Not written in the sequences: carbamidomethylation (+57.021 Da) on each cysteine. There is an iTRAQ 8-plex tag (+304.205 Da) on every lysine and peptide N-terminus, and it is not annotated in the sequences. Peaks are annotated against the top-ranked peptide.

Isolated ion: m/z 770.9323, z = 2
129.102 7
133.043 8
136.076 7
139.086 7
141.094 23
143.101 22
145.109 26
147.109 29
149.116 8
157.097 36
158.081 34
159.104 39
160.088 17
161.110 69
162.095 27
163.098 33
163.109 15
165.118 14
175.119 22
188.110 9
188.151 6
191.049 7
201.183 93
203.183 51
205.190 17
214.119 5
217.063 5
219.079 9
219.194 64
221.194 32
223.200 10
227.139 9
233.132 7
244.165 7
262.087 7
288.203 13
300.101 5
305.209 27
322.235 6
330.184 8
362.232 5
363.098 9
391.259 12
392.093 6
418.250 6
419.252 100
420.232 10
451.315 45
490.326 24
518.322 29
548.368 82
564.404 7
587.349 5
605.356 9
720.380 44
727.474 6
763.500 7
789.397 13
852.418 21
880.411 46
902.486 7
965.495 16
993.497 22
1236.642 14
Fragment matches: 451.315 (y1), 548.368 (y2), 419.252 (b1), 518.322 (b2), 605.356 (b3), 720.380 (b4), 880.411 (b5), 993.497 (b6), 587.349 (b3-H2O), 391.259 (a1), 490.326 (a2), 852.418 (a5), 965.495 (a6), 363.098 (int. SDC), 133.043 (immonium C(cam)), 305.209 (intact tag)
Proposed sequence: NVSDCLPK
Probability: 99%
Mods: only the fixed ones
Monoisotopic mass: 1539.8540 Da
Precursor error: -2.6 ppm
Explained intensity: 36%
Backbone bonds with an ion: 7 of 7
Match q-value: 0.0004
Protein match: Large ribosomal subunit protein uL13c (rpl13, A0A6B9XR19)
Location: 91-98
Residues the ladder does not order: none

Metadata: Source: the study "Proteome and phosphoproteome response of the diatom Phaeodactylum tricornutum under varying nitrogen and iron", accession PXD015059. Organism of origin: Phaeodactylum tricornutum. Sample details: material: cells. The protease here was trypsin. The experiment used LTQ Orbitrap Velos as its mass spectrometer.